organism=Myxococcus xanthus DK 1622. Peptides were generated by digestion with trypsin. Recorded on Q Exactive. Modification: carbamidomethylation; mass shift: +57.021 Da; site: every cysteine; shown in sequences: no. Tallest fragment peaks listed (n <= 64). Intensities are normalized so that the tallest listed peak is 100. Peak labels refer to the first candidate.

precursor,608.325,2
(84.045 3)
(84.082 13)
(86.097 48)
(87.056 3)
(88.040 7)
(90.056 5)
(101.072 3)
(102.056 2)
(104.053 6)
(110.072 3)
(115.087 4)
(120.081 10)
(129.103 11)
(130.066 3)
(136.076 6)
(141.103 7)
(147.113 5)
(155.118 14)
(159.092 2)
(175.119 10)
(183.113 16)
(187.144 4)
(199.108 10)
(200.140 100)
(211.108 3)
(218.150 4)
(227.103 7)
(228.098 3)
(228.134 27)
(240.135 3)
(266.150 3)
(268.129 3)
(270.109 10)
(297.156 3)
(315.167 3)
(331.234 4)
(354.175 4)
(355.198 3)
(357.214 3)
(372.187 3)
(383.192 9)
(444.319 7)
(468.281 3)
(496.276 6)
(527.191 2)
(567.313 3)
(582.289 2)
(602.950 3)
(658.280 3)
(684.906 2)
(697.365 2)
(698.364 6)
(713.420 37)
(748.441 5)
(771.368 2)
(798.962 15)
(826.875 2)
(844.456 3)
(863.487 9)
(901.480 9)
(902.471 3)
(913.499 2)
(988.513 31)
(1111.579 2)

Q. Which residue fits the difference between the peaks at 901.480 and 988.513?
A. Here the gap is 87.033, a match for serine (S) with its residue mass of 87.032.

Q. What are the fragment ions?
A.
| m/z | ion |
|---|---|
| 147.113 | y1 +K |
| 218.150 | y2 +A |
| 331.234 | y3 +L |
| 444.319 | y4 +L |
| 713.420 | y7 +PGD |
| 357.214 | y7²⁺ |
| 844.456 | y8 +M |
| 901.480 | y9 +G |
| 988.513 | y10 +S |
| 228.134 | b2 +NI |
| 315.167 | b3 +S |
| 372.187 | b4 +G |
| 129.103 | y1-H2O |
| 211.108 | b2-NH3 |
| 297.156 | b3-H2O |
| 354.175 | b4-H2O |
| 87.056 | a1 |
| 200.140 | a2 |
| 270.109 | internal-PGD |
| 383.192 | internal-PGDL |
| 496.276 | internal-PGDLL |
| 567.313 | internal-PGDLLA |
| 84.082 | immonium K-NH3 |
| 86.097 | immonium L/I |
| 88.040 | immonium D |
| 104.053 | immonium M |

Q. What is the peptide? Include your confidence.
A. NISGMPGDLLAK - almost certain, 99%